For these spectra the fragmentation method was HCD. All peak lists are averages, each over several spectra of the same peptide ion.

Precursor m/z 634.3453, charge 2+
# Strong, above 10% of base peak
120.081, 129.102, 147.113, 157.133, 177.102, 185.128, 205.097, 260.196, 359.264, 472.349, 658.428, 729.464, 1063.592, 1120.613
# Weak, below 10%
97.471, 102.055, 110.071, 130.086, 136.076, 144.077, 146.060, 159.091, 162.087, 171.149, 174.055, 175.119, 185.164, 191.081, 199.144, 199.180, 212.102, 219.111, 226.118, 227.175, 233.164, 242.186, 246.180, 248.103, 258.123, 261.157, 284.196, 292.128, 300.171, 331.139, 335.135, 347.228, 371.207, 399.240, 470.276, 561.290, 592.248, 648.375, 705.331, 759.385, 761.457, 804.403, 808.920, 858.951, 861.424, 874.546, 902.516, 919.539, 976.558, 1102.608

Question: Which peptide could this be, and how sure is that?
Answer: FGSGW(kyn)AWLVLK [secure]

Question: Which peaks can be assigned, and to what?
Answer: 120.08 = imm F | 129.10 = y1-18 | 130.09 = y1-17 | 147.11 = y1 | 159.09 = imm W | 177.10 = a2 | 205.10 = b2 | 242.19 = y2-18 | 248.10 = int. GW(kyn) | 258.12 = int. AW | 260.20 = y2 | 292.13 = b3 | 300.17 = int. WL | 331.14 = b4-18 | 335.14 = int. SGW(kyn) | 359.26 = y3 | 371.21 = int. AWL | 399.24 = int. WLV | 470.28 = int. AWLV | 472.35 = y4 | 561.29 = int. W(kyn)AWL | 592.25 = b6-18 | 658.43 = y5 | 729.46 = y6 | 902.52 = y7-17 | 919.54 = y7 | 976.56 = y8 | 1063.59 = y9 | 1102.61 = y10-18 | 1120.61 = y10

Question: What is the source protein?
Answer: Superoxide dismutase [Mn] (sodA, P00448), residues 125 to 135.